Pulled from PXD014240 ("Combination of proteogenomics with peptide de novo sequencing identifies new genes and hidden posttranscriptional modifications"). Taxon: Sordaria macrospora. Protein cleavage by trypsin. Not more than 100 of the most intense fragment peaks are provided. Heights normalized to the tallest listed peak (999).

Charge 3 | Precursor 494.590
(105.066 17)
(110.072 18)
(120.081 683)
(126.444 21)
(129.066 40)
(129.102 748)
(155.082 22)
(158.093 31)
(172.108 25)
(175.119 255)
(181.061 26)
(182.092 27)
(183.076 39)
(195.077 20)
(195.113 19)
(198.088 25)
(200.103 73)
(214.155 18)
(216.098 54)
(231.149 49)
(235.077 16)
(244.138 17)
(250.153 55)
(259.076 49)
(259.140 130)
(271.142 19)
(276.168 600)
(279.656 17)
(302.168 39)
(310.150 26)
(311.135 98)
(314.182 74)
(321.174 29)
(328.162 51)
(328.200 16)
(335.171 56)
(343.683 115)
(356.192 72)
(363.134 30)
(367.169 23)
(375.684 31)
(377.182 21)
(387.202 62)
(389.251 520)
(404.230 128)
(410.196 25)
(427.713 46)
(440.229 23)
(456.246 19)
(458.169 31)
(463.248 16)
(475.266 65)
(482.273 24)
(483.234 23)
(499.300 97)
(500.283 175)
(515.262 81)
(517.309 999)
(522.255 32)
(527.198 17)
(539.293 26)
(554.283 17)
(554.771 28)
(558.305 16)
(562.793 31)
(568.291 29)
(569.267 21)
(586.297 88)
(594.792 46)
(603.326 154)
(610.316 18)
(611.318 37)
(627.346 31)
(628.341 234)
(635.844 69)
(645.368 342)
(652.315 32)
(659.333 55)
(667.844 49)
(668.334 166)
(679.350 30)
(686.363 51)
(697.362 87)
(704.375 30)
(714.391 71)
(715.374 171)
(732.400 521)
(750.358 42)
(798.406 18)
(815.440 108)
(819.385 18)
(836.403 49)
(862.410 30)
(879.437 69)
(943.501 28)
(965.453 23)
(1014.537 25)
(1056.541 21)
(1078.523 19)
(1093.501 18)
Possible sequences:
1. FKQAQM[Oxidation]SQQITR: secure
Intensity explained: 72% | Cleavages seen: 10 of 11 | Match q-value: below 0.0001 | Source protein: Vacuolar ATP synthase subunit E (SMACR_05215, A0A8S8ZQT9) | Position in protein: 65-76 | Species: Sordaria macrospora | Residues whose order the peaks leave open: I10-T11
Ion assignments: {"y1": 175.119, "y3": 389.251, "y4": 517.309, "y5": 645.368, "y6": 732.400, "y7": 879.437, "y7^2+": 440.229, "y9": 1078.523, "y11^2+": 667.844, "b2": 276.168, "b3": 404.230, "b4": 475.266, "b5": 603.326, "b5^2+": 302.168, "b6": 750.358, "b6^2+": 375.684, "b8": 965.453, "b8^2+": 483.234, "b9": 1093.501, "y1-17": 158.093, "y4-18": 499.300, "y4-17": 500.283, "y4-18^2+": 250.153, "y5-17": 628.341, "y5-18^2+": 314.182, "y6-18": 714.391, "y6-17": 715.374, "y7-64": 815.440, "y7-17": 862.410, "y8-64": 943.501, "y9-64": 1014.537, "y11-64^2+": 635.844, "y11-17^2+": 659.333, "b2-17": 259.140, "b3-17": 387.202, "b5-17": 586.297, "b6-64": 686.363, "b6-17^2+": 367.169, "b7-18": 819.385, "b7-18^2+": 410.196, "b10-18^2+": 594.792, "internal QA-28": 172.108, "internal SQ-18": 198.088, "internal QA": 200.103, "internal SQ": 216.098, "internal M[Oxidation]S": 235.077, "internal QAQ": 328.162, "internal KQA": 328.200, "internal QM[Oxidation]S": 363.134, "immonium F": 120.081}